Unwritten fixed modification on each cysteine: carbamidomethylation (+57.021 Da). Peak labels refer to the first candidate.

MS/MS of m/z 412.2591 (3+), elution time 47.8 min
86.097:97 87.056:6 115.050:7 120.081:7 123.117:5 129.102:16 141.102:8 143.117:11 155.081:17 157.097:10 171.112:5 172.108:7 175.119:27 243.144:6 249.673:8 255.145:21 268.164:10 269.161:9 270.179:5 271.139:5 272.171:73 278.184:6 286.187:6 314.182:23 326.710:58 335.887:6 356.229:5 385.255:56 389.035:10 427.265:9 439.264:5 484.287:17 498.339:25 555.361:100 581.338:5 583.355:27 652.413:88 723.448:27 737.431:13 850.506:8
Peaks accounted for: 86.097 is imm. L/I; 129.102 is a2+; 143.117 is internal GL-CO; 155.081 is internal PG; 157.097 is b2+; 171.112 is internal GL; 175.119 is y1+; 249.673 is y4++; 255.145 is y2-NH3+; 268.164 is internal PGI; 270.179 is b3+; 272.171 is y2+; 278.184 is y5++; 286.187 is internal K(+114.04)A-CO; 314.182 is internal K(+114.04)A; 326.710 is y6++; 356.229 is internal LK(+114.04); 385.255 is y3+; 427.265 is internal LK(+114.04)A; 484.287 is internal GLK(+114.04)A; 498.339 is y4+; 555.361 is y5+; 583.355 is b5+; 652.413 is y6+; 723.448 is y7+; 737.431 is b7+; 850.506 is b8+
Top candidate: VGLK(+114.04)APGIIPR
Estimated confidence: confident, 99%
Modifications: a diglycine remnant of ubiquitin on K4 | Theoretical neutral mass: 1233.7557 Da | Precursor mass error: -0.2 ppm | Explained intensity: 90% | From protein: ATP synthase F(1) complex subunit alpha, mitochondrial (Atp5f1a, Q03265) | Protein positions: 172-182 | Species: Mus musculus | Residues the ladder does not order: V1-G2

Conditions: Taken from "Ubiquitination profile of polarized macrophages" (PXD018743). Derived from Mus musculus. Conditions of this sample: material: macrophages; treatment: interleukin-4; extract: K-ε-GG ubiquitin remnant peptide enrichment. Proteolysis: trypsin. MS/MS on Q Exactive, fragmentation by HCD.